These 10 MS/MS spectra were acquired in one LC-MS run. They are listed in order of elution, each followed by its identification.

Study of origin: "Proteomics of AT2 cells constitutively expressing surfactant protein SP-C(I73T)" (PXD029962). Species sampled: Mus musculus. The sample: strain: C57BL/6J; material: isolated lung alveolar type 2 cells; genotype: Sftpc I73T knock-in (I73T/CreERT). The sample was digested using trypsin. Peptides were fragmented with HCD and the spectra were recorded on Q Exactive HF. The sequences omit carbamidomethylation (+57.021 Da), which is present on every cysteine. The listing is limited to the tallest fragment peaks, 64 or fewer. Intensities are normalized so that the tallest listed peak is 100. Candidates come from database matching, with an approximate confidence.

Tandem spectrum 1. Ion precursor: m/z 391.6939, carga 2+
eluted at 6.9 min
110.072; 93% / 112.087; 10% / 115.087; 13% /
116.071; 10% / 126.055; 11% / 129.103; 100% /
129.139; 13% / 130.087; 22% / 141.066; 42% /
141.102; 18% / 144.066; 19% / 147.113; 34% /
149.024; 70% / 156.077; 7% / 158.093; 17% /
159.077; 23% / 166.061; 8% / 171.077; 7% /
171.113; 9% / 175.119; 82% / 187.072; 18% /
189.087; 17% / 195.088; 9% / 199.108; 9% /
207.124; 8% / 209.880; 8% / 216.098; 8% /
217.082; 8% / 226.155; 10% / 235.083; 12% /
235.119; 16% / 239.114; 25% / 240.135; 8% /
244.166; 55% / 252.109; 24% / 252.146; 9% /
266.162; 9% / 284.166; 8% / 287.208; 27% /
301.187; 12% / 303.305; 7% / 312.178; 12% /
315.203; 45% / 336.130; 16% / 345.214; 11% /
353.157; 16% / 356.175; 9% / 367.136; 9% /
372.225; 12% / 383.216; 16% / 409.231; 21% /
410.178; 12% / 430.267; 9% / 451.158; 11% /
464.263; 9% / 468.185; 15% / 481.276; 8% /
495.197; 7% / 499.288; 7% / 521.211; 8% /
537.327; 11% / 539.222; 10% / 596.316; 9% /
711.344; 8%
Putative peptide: SQHDAPK
Est. probability: 98%
Explained intensity: 37%
Residues the ladder does not order: S1-Q2
Identified fragments: y1 at 147.113; y2 at 244.166; y3 at 315.203; b2 at 216.098; b3 at 353.157; b4 at 468.185; b5 at 539.222; y1-H2O at 129.103; y1-NH3 at 130.087; y2-H2O at 226.155; b3-NH3 at 336.130; b4-NH3 at 451.158; b5-H2O at 521.211; immonium H at 110.072

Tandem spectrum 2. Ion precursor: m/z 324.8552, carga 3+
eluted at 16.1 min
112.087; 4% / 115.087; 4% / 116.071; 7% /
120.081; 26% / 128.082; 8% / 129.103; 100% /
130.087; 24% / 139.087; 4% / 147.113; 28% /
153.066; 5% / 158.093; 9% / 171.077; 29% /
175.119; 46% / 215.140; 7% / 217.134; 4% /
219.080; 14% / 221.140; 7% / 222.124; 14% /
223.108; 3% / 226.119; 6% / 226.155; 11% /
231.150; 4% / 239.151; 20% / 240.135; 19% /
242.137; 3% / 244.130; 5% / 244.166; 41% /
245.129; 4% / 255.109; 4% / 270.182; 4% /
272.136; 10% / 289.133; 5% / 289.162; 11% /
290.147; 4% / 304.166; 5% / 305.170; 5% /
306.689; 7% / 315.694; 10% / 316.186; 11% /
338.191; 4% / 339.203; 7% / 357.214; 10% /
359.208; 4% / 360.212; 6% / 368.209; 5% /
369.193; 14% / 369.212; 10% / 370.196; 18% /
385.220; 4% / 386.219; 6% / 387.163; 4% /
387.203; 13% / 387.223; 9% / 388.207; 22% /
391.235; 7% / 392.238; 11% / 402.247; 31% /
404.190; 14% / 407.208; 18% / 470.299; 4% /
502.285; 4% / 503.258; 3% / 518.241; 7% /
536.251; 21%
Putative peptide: DKIIVNDR
Est. probability: 99%
Explained intensity: 16%
Residues the ladder does not order: D1-K2
Identified fragments: y1 at 175.119; y2 at 290.147; y3 at 404.190; y4 at 503.258; b2 at 244.130; b3 at 357.214; b4 at 470.299; y1-NH3 at 158.093; y2-H2O at 272.136; y3-NH3 at 387.163; b2-H2O at 226.119; b3-H2O at 339.203; immonium R-NH3 at 112.087

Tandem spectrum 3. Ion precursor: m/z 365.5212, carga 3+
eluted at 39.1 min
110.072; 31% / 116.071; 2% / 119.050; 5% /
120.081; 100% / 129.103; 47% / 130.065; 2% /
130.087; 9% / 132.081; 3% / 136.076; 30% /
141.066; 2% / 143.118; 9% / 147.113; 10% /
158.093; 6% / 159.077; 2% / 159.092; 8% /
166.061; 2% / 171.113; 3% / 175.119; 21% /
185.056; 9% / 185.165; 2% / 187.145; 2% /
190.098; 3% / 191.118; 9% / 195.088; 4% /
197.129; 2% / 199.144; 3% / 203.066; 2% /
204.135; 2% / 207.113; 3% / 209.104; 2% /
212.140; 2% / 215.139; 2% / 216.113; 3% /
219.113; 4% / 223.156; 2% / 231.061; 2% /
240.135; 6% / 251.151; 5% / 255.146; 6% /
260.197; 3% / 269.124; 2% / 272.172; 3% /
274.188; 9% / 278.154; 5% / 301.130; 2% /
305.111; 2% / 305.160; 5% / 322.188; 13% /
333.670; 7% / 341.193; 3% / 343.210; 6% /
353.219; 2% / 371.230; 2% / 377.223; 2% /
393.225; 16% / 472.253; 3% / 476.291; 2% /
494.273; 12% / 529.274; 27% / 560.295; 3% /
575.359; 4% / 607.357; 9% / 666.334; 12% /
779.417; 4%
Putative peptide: DDEKLTAFR
Est. probability: 99%
Explained intensity: 36%
Residues the ladder does not order: E3-K4
Identified fragments: y1 at 175.119; y2 at 322.188; y3 at 393.225; y4 at 494.273; y5 at 607.357; b2 at 231.061; y1-NH3 at 158.093; y2-NH3 at 305.160; a2 at 203.066; internal EKL-H2O at 353.219; internal EKL at 371.230; immonium F at 120.081
Likely co-fragmented peptide: FAVLHGEAPR (3+, m/z 366.20): b2 at 219.113; y2 at 272.172; y3 at 343.210; y4 at 472.253; y5 at 529.274; y6 at 666.334; y7 at 779.417

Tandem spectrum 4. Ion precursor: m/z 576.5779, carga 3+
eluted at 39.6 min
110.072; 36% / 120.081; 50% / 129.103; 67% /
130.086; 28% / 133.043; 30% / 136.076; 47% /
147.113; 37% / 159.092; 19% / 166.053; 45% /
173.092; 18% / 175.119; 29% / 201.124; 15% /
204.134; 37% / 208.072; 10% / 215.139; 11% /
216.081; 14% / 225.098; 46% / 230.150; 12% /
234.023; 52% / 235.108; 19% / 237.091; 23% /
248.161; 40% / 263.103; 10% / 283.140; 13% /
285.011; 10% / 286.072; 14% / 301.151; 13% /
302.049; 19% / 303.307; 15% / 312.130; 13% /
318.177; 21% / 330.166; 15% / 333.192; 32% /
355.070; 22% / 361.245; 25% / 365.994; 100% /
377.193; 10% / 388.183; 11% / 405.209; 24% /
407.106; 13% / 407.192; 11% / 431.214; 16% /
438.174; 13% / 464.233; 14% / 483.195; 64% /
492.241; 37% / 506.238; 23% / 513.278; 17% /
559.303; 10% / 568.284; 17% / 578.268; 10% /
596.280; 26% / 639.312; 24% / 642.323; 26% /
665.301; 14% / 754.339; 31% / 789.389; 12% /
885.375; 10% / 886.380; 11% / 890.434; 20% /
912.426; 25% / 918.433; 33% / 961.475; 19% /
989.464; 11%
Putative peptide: SHSGNISCMDFSSNGK
Est. probability: 99%
Explained intensity: 43%
Residues the ladder does not order: S1-H2, G4-N5, S7-C8
Identified fragments: y1 at 147.113; y2 at 204.134; y3 at 318.177; y4 at 405.209; y5 at 492.241; y6 at 639.312; y7 at 754.339; y8 at 885.375; b2 at 225.098; b3 at 312.130; b5 at 483.195; b6 at 596.280; y1-H2O at 129.103; y1-NH3 at 130.086; y3-NH3 at 301.151; y4-NH3 at 388.183; b6-H2O at 578.268; b7-H2O at 665.301; a6 at 568.284; internal CMD at 407.106; immonium H at 110.072; immonium F at 120.081; immonium C(cam) at 133.043; y8 13C at 886.380

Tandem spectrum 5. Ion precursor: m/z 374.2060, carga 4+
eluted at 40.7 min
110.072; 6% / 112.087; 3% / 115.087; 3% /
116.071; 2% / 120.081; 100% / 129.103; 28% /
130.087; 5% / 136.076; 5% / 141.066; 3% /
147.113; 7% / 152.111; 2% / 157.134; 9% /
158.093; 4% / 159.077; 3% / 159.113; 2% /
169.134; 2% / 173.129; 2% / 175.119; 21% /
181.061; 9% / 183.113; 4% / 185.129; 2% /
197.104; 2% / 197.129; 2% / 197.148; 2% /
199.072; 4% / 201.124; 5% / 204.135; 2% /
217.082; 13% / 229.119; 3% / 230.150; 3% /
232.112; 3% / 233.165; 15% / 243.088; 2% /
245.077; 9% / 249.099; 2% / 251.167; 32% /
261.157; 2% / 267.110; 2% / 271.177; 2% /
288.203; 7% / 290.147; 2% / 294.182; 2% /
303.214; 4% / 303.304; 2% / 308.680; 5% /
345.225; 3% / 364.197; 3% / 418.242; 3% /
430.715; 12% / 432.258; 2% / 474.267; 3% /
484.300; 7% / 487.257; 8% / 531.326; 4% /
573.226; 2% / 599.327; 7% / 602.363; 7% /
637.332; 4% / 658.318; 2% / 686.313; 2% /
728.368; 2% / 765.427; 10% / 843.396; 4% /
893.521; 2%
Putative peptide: ALDEATKYALDRK
Est. probability: 90%
Explained intensity: 21%
Residues the ladder does not order: A1-L2, D3-T6
Identified fragments: y1 at 147.113; y2 at 303.214; y2²⁺ at 152.111; y3 at 418.242; y4 at 531.326; y5 at 602.363; y6 at 765.427; y7 at 893.521; b2 at 185.129; y1-H2O at 129.103; y1-NH3 at 130.087; a2 at 157.134; immonium R-NH3 at 112.087; immonium Y at 136.076

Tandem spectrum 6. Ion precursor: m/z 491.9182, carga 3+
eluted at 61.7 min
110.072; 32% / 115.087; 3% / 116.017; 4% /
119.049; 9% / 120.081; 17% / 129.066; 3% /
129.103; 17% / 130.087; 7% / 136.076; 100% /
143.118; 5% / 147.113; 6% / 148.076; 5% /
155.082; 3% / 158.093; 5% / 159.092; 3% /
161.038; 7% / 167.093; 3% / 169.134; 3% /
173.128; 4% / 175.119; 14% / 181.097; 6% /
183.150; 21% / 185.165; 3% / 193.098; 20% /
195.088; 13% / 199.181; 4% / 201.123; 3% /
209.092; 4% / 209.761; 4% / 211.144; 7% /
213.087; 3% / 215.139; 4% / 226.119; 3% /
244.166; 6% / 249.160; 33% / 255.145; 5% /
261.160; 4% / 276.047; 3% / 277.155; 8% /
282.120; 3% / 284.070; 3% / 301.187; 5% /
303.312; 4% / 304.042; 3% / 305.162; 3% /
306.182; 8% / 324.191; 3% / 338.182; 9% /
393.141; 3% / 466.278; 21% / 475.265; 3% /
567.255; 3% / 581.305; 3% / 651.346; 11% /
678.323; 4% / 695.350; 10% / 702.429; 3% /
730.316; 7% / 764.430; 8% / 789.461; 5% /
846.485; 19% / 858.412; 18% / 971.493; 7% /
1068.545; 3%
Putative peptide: YLEPLYNDYRK
Est. probability: 99%
Explained intensity: 42%
Residues the ladder does not order: Y1-L2, Y9-R10
Identified fragments: y1 at 147.113; y3 at 466.278; y4 at 581.305; y5 at 695.350; y6 at 858.412; y7 at 971.493; y8 at 1068.545; b2 at 277.155; y1-H2O at 129.103; y1-NH3 at 130.087; y5-NH3 at 678.323; a2 at 249.160; internal YND at 393.141; immonium Y at 136.076

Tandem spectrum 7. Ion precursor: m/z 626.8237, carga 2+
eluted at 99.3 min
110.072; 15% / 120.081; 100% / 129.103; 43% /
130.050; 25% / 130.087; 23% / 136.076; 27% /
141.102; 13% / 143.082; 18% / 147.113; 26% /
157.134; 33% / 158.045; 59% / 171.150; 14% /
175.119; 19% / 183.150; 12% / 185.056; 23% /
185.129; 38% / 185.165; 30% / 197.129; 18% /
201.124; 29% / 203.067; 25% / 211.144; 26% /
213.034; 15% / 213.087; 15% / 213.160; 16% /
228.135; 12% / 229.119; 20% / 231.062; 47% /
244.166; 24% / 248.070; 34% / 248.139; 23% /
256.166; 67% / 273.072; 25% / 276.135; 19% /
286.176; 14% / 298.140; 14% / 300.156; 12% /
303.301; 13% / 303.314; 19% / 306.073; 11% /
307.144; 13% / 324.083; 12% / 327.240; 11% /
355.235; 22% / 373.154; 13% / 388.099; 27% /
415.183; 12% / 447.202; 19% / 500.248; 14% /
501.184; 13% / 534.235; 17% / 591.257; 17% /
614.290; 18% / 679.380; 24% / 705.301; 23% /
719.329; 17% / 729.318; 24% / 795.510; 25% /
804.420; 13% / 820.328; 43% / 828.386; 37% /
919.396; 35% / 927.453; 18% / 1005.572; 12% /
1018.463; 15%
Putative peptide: SCLNVFSNLAK
Est. probability: 90%
Explained intensity: 20%
Residues the ladder does not order: S1-C2, L3-V5, F6-A10
Identified fragments: y1 at 147.113; y6 at 679.380; y9 at 1005.572; b2 at 248.070; y1-H2O at 129.103; y1-NH3 at 130.087; y2-NH3 at 201.124; b9-NH3 at 1018.463; immonium F at 120.081

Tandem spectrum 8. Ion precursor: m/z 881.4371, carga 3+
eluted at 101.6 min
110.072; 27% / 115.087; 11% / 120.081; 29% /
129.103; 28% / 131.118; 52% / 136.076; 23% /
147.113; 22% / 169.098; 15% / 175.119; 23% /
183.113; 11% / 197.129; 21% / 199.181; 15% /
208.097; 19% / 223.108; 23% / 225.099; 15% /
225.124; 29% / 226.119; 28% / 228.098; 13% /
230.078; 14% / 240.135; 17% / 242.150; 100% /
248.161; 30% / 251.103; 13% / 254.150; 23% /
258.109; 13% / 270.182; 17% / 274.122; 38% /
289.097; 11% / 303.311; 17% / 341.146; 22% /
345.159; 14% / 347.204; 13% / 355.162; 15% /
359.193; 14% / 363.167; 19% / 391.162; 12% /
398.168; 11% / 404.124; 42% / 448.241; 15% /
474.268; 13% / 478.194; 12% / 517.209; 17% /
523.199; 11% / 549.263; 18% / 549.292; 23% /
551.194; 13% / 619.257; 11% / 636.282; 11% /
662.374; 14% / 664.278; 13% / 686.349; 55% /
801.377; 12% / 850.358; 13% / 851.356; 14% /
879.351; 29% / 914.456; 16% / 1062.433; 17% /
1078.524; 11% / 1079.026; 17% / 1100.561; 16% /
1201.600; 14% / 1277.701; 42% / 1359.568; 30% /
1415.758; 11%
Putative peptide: IQSSAPQEEEEHPYELLLTAETK
Est. probability: 90%
Explained intensity: 31%
Residues the ladder does not order: I1-Q2, S3-A5, P6-H12, P13-L17, A20-E21
Identified fragments: y1 at 147.113; y2 at 248.161; y4 at 448.241; y5 at 549.292; y6 at 662.374; y11 at 1277.701; y18²⁺ at 1078.524; b2 at 242.150; y1-H2O at 129.103; y3-H2O at 359.193; b2-NH3 at 225.124; internal PQE at 355.162; immonium H at 110.072; immonium Y at 136.076; y18²⁺ 13C at 1079.026

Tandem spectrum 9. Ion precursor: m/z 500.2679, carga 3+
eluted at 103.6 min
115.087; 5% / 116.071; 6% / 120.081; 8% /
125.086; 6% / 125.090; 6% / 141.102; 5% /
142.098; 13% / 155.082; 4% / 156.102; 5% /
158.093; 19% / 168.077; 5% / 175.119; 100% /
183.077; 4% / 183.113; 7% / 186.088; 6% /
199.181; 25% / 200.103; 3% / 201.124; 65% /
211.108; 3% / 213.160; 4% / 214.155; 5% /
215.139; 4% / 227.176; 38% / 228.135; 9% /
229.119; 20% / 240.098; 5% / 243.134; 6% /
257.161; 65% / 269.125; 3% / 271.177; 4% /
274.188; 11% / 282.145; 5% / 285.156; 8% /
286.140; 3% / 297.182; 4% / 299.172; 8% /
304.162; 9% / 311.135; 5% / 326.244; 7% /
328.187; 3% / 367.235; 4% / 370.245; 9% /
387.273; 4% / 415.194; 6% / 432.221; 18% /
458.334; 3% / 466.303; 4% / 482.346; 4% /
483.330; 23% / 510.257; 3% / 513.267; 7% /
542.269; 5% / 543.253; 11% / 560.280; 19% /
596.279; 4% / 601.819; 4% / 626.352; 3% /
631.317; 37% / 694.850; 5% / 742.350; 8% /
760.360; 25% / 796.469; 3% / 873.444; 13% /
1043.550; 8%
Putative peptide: DLVQGLLEAQQER
Est. probability: 99%
Explained intensity: 65%
Residues the ladder does not order: D1-L2
Identified fragments: y1 at 175.119; y2 at 304.162; y3 at 432.221; y4 at 560.280; y5 at 631.317; y6 at 760.360; y7 at 873.444; y9 at 1043.550; b2 at 229.119; b3 at 328.187; b5 at 513.267; b6 at 626.352; y1-NH3 at 158.093; y3-NH3 at 415.194; y4-H2O at 542.269; y4-NH3 at 543.253; y6-H2O at 742.350; b2-H2O at 211.108; a2 at 201.124; internal QG at 186.088; internal LL-CO at 199.181; internal AQ at 200.103; internal LV at 213.160; internal LE-CO at 215.139; internal LL at 227.176; internal VQ at 228.135; internal LE at 243.134; internal VQG at 285.156; internal QGL at 299.172

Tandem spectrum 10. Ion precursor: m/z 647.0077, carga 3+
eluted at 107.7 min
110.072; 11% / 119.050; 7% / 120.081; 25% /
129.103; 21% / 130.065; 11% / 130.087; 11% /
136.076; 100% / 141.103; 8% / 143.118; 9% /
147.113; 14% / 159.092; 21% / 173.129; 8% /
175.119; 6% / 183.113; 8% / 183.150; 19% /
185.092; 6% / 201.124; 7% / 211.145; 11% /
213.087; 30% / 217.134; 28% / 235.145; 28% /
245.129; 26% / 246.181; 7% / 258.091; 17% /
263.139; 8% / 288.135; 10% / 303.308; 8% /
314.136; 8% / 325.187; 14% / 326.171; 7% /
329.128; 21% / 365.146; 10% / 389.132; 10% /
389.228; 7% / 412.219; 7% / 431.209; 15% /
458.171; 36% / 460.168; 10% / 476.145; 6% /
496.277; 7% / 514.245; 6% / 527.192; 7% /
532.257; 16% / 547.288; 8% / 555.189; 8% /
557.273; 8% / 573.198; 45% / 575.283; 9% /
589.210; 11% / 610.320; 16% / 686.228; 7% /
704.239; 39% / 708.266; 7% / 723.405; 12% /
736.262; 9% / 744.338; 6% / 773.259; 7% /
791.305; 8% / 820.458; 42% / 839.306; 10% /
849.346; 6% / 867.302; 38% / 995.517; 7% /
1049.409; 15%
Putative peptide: VYPFWTPDIPLNSYVK
Est. probability: 90%
Explained intensity: 44%
Residues the ladder does not order: V1-Y2, P3-I9, S13-Y14
Identified fragments: y1 at 147.113; y2 at 246.181; y4 at 496.277; y5 at 610.320; y6 at 723.405; y7 at 820.458; b2 at 263.139; y1-H2O at 129.103; y1-NH3 at 130.087; b2-H2O at 245.129; a2 at 235.145; internal TPD at 314.136; internal PLN at 325.187; internal PDI at 326.171; internal NSY at 365.146; internal PLNS at 412.219; internal PFW at 431.209; internal PFWT at 532.257; internal PLNSY at 575.283; internal PFWTPD at 744.338; immonium F at 120.081; immonium Y at 136.076; immonium W at 159.092